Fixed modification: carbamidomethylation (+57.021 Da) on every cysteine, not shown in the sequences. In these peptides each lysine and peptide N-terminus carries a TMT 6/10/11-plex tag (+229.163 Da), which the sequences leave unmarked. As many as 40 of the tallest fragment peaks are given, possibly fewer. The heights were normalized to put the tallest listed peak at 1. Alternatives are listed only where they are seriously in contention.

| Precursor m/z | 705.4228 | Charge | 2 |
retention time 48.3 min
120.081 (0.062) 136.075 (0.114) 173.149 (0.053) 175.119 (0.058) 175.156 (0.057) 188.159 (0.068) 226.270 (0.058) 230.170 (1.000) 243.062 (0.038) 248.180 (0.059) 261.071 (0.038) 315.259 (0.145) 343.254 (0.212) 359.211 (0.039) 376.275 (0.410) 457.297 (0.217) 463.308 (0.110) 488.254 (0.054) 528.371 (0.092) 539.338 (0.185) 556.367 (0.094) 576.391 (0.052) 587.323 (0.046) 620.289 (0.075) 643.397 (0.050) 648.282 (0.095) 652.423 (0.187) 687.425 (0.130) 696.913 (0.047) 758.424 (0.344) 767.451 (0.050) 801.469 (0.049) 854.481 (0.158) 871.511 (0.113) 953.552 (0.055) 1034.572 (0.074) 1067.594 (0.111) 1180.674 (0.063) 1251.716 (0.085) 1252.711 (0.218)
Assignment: LNVSDLYK - confident, 99%
PTMs: only the fixed ones
Molecular formula: C59[13C]8H110N12[15N]2O18
Matched intensity: 71%
Cleavages seen: 7 of 7
From protein: Meiosis regulator and mRNA stability factor 1 (MARF1, Q9Y4F3)
Position in protein: 912-919
Organism: Homo sapiens
Neutral mass: 1408.831 Da
Stretches of unproven order: none
What each peak is: 376.275 = y1 +K; 539.338 = y2 +Y; 652.423 = y3 +L; 767.451 = y4 +D; 854.481 = y5 +S; 953.552 = y6 +V; 1067.594 = y7 +N; 343.254 = b1 +L; 457.297 = b2 +N; 556.367 = b3 +V; 643.397 = b4 +S; 758.424 = b5 +D; 871.511 = b6 +L; 1034.572 = b7 +Y; 315.259 = a1; 528.371 = a3; 696.913 = precursor-NH3^2+; 136.075 = imm Y; 230.170 = tag ion

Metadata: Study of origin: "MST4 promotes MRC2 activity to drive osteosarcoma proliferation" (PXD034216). Origin (species): Homo sapiens. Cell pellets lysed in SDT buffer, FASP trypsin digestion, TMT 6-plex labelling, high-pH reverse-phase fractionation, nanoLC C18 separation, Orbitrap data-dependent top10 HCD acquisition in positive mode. The sample: strain: SaOS-2; material: osteosarcoma cells; tmt mix: MST4 overexpression and empty vector control, three replicates each. Enzyme: trypsin. Acquisition details: instrument Orbitrap Fusion, fragmentation HCD.